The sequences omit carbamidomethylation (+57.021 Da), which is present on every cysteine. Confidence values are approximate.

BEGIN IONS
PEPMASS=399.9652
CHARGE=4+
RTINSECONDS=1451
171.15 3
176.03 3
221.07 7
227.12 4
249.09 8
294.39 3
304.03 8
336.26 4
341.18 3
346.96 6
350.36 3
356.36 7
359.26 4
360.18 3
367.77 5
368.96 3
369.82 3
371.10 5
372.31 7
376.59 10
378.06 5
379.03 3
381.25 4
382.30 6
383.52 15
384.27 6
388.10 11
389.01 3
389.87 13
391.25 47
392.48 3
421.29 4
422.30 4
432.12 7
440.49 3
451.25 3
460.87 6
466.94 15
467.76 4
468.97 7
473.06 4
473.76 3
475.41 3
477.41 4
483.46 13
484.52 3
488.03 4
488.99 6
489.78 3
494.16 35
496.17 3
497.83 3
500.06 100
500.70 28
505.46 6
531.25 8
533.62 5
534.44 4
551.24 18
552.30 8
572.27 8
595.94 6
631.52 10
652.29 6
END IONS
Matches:
1. VVHASDKTVEVKPGM (high, 99%)
Modified residues: none; Chemical formula: C69H117N19O22S; Monoisotopic mass: 1595.8341 Da; Error: -1.5 ppm; Share of listed intensity explained: 36%; Backbone bonds with an ion: 8 of 14; Source protein: Histone acetyltransferase p300 (EP300, Q09472); Protein positions: 1325-1339; Neutral mass: 1595.832 Da; Specificity: one end was not made by the enzyme
Ions assigned: 304.03 -> y3, 336.26 -> b3, 432.12 -> y4, 466.94 -> y13^3+, 483.46 -> b14^3+, 494.16 -> b5, 500.06 -> y14^3+, 531.25 -> y5, 631.52 -> y12^2+

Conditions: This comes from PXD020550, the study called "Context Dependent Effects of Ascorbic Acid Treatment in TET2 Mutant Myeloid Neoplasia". Derived from Homo sapiens. Peptides were produced with trypsin as the protease. Spectra were acquired by CID fragmentation; the instrument was LTQ Orbitrap Elite. Expect fragment mass errors of up to 0.5 m/z.